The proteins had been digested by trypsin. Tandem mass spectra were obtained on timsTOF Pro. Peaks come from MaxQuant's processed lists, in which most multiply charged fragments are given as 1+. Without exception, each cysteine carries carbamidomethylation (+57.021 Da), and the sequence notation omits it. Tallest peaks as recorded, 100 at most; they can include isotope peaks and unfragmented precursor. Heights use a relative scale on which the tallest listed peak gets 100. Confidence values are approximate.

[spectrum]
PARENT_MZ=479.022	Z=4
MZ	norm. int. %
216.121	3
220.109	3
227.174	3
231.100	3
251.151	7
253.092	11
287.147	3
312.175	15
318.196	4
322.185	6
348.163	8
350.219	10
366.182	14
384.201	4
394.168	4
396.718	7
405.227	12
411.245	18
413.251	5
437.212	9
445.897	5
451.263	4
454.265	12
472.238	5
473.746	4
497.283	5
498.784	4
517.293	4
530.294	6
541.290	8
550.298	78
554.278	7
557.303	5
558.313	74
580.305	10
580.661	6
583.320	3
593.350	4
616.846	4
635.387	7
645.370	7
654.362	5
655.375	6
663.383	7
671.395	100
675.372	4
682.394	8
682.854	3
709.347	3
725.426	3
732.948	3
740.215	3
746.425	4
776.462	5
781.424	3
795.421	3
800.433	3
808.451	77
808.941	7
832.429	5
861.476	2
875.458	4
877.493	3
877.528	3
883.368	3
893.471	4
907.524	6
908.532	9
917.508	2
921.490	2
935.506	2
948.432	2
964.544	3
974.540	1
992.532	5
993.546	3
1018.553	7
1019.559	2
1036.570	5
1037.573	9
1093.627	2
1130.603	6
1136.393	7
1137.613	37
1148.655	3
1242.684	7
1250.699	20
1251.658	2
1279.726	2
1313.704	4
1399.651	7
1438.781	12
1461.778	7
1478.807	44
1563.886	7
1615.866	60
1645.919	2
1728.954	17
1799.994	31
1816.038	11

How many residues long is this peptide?
A total of 16 residues.

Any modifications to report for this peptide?
No, none.

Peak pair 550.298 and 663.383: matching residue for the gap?
Spacing 113.085 -> leucine or isoleucine (L/I), residue mass 113.084.

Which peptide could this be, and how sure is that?
1) LALHDILTEVHLFVHR, high

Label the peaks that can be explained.
227.174 internal IL
251.151 internal LH
253.092 internal HD
312.175 y2
322.185 internal ALH
350.219 internal VHL
384.201 internal FVH
411.245 y3
437.212 internal ALHD
454.265 y7(2+)
497.283 internal VHLF
541.290 y4-17
550.298 b5
558.313 y4
616.846 y10-18(2+)
635.387 a6
645.370 b6-18
654.362 y5-17
663.383 b6
671.395 y5
682.394 y11(2+)
776.462 b7
808.451 y6
907.524 y7
1018.553 y8-18
1019.559 y8-18 isotope
1036.570 y8
1137.613 y9
1242.684 b11
1250.699 y10
1461.778 y12-17
1478.807 y12
1615.866 y13
1728.954 y14
1799.994 y15

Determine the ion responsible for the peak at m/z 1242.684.
Ion b11 is the peak at m/z 1242.684: the first 11 residues (LALHDILTEVH), charge 1+.

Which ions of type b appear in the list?
b5, b6, b7 and b11.

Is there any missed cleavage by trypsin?
Zero missed sites.

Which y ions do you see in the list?
y2, y3, y4, y5, y6, y7, y8, y9, y10, y11, y12, y13, y14 and y15.